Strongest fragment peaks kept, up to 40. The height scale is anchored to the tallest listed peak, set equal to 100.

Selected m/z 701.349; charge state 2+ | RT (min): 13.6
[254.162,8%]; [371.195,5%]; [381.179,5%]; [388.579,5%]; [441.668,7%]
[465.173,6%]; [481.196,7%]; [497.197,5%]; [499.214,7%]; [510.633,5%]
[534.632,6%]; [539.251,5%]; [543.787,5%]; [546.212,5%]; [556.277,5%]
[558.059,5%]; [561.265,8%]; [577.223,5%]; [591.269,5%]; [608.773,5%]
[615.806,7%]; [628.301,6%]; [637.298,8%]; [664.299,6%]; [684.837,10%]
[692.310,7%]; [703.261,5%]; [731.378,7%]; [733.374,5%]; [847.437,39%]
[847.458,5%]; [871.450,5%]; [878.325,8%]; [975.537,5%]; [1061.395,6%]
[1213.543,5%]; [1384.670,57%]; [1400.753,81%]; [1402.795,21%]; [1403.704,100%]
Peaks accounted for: 731.378 [y6], 628.301 [b10 2+]
Putative IDs:
1. QRDDRPENMIK (uncertain)
Observed mass: 1400.683 Da

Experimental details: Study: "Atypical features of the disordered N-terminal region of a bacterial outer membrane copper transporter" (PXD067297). The sample is from Caulobacter vibrioides NA1000. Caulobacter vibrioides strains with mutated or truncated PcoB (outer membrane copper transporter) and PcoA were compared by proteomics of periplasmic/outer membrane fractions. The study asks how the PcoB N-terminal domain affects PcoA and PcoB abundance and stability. Recorded for this sample: strain: NA1000; medium: PYE. Enzymatic digestion was performed using trypsin. Recorded on timsTOF Pro.